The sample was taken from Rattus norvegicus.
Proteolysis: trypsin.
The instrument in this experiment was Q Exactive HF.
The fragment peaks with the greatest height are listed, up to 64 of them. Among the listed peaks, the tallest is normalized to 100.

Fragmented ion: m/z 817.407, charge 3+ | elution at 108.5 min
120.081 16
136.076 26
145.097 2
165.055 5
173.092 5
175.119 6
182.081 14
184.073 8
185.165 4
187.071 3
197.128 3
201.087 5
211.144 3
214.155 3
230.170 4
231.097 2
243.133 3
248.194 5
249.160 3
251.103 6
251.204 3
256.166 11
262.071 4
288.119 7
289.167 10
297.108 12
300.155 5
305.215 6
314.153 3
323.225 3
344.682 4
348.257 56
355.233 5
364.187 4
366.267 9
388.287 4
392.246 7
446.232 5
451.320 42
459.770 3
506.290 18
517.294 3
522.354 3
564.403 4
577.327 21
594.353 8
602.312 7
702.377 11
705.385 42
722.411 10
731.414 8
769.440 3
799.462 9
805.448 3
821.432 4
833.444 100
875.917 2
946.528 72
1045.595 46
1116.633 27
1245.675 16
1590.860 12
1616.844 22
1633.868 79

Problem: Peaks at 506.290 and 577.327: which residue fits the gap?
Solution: The distance between the peaks is 71.037, which fits the residue mass of alanine (A), 71.037.

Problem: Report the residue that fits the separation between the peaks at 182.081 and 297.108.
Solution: The residue matching the gap of 115.027 is aspartate (D), residue mass 115.027.

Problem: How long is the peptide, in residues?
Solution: 19 residues.

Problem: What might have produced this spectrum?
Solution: (tmtpro)-SNAQQIVAEMLSYLETADY (0.99)

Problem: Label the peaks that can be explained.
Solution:
y1 182.081
y2 297.108
b1 392.246
b2 506.290
b3 577.327
b4 705.385
b5 833.444
b6 946.528
b7 1045.595
b8 1116.633
b9 1245.675
a5 805.448
int TA-28 145.097
int TA 173.092
int AD 187.071
int AE 201.087
int ET 231.097
int LE 243.133
int SY 251.103
int TAD 288.119
int VAE 300.155
int LSY 364.187
Y immonium 136.076
cleaved tag 305.215

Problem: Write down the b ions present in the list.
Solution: b1, b2, b3, b4, b5, b6, b7, b8 and b9.

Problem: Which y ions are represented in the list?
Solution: y1 and y2.

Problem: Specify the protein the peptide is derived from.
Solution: AP-2 complex subunit alpha-2 (Ap2a2, P18484), residues 399 to 417.

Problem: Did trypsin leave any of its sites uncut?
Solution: Missed cleavages: none.